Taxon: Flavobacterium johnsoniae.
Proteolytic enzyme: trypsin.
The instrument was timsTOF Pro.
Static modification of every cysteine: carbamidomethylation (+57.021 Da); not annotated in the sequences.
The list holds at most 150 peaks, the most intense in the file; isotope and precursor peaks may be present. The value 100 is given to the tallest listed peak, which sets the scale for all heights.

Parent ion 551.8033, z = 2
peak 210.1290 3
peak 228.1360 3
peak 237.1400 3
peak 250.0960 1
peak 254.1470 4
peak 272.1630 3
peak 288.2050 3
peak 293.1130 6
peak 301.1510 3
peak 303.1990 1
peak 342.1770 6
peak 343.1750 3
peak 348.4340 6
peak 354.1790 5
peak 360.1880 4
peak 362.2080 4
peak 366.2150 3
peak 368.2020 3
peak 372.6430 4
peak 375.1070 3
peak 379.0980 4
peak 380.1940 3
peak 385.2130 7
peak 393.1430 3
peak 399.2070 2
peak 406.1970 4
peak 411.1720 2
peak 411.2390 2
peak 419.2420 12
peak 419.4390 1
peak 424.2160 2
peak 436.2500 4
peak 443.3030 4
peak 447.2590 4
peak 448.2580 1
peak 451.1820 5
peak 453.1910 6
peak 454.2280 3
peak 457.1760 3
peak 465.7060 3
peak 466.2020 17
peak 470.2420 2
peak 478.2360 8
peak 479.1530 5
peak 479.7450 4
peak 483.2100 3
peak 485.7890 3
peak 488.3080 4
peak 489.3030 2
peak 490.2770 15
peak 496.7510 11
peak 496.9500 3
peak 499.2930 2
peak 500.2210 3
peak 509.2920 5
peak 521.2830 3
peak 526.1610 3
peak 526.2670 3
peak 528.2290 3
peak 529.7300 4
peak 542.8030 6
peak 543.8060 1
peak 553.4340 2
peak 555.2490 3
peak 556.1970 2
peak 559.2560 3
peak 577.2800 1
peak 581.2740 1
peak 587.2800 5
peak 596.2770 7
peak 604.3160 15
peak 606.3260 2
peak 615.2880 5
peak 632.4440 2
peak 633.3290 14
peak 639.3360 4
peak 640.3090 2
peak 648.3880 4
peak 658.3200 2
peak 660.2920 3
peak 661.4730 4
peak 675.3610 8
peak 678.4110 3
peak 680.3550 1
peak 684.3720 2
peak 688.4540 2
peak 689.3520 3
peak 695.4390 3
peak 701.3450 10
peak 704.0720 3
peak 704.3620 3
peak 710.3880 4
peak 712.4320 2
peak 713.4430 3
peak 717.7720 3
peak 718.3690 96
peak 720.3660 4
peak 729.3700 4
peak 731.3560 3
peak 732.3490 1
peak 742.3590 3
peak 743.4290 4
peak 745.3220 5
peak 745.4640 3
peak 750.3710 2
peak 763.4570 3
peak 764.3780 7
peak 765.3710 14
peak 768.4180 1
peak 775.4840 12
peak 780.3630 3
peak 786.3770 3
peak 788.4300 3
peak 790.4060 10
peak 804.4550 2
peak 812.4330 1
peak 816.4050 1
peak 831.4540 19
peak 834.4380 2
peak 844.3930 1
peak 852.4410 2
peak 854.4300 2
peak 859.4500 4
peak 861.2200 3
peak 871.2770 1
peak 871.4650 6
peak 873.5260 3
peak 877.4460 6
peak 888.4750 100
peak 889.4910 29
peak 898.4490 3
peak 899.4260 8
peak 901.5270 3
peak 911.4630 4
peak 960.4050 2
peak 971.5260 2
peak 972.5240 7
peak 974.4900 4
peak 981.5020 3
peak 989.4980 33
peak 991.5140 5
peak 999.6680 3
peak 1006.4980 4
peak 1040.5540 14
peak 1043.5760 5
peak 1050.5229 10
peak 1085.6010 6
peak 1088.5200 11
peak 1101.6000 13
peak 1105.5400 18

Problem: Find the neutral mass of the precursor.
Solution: The value is 1101.592 Da, the product of (m/z − 1.00728) and 2.

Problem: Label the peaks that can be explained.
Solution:
254.1470 → b3-H2O
272.1630 → b3
288.2050 → y2
342.1770 → int INN
419.2420 → y3
490.2770 → y4
499.2930 → b5
542.8030 → parent-H2O²⁺
604.3160 → y5
684.3720 → b7
701.3450 → y6-NH3
718.3690 → y6
831.4540 → y7
871.4650 → y8-NH3
888.4750 → y8
911.4630 → b9-NH3
971.5260 → y9-H2O

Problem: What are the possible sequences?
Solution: LTGINNAMLR [0.99]